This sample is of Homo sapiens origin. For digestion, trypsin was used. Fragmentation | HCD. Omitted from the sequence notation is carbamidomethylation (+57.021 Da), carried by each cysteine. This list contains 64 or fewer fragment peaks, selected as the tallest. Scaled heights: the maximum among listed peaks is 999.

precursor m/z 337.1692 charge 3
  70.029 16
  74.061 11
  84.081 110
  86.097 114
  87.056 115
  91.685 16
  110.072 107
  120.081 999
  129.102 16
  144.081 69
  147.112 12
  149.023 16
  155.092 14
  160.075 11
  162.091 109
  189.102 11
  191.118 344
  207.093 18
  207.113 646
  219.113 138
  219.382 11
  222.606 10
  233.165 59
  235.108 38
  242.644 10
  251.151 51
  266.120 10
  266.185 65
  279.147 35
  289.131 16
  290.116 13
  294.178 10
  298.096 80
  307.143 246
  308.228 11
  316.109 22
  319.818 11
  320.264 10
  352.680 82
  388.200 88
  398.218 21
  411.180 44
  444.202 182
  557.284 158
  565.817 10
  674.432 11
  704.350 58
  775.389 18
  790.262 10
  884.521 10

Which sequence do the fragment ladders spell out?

Precursor (3+) at m/z 337.1692: neutral mass 1008.486 Da.

y ladder as read from the C-terminus, with water plus a proton (19.018) as the base:
y1 147.112: +128.094 = K
y2 307.143: +160.031 = C(+57.02)
y3 444.202: +137.059 = H
y4 557.284: +113.082 = L/I
y5 704.350: +147.066 = F
y6 775.389: +71.039 = A
Taking the last y ion from MH+ leaves 234.10 = a gap that fits A + Y, or F + S, or H + P (order open)

So far the sequence reads (234.10 Da)AFLHCK, with masses in place of the unread parts. I and L are not distinguished.

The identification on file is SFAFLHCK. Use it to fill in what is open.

The gap of 234.10 is SF, calculated 234.100.
The whole peptide comes to 1008.485 Da, against 1008.486 measured.

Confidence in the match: 0.99
Interpreted peaks: F immonium at 120.08, a2+ at 207.11, internal-FA-CO at 191.12, y2+ at 307.14, y3+ at 444.20, y4+ at 557.28, internal-FA at 219.11, L/I immonium at 86.10, K-NH3 immonium at 84.08, H immonium at 110.07, y6++ at 388.20, y5++ at 352.68, internal-HC at 298.10, y5+ at 704.35, internal-LH at 251.15, internal-LHC at 411.18, b2+ at 235.11, y4++ at 279.15, internal-FLH at 398.22, y6+ at 775.39, y1-H2O+ at 129.10, y2-H2O+ at 289.13, y2-NH3+ at 290.12, y1+ at 147.11, y1++ at 74.06, y3++ at 222.61